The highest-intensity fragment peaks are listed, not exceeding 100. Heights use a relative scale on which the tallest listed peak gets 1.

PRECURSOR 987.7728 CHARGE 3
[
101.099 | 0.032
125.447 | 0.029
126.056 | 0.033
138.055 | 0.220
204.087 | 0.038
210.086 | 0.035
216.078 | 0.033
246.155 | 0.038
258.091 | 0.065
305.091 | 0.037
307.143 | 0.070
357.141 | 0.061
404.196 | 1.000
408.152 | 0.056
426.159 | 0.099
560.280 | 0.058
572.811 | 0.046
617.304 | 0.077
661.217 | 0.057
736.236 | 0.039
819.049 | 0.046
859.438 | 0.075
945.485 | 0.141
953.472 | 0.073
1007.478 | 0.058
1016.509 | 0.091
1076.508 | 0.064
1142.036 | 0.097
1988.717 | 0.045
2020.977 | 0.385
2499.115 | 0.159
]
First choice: ESGTSGC(+57.02)MMDTSGTNTVTKAGGTIGGVPC(+57.02)K
Match confidence: 0.90
PTMs: carbamidomethylation on C7 and carbamidomethylation on C29; Chemical formula: C116H197N35O47S4; Mass error: -0.6 ppm; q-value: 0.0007; Source protein: Variant surface glycoprotein MITAT 1.2 (P26332); Taxon: Trypanosoma brucei; Observed mass: 2960.297 Da
Peak identities: 258.091: internal PC(+57.02), 305.091: internal SGC(+57.02), 307.143: y2, 357.141: b4-18, 404.196: y3, 560.280: y5, 572.811: y12^2+, 617.304: y6, 661.217: b7-18, 859.438: y18^2+, 945.485: y10, 953.472: y20^2+, 1016.509: y11, 1076.508: y22^2+, 1142.036: y23^2+, 2020.977: y21

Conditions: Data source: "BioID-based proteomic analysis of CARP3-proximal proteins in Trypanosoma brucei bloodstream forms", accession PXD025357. The sample was obtained from Trypanosoma brucei. Sample conditions: material: cells; time: bloodstream form. Protease used: trypsin. Mass spectrometer: Q Exactive. Note that fragments of known charge are reported as if singly charged.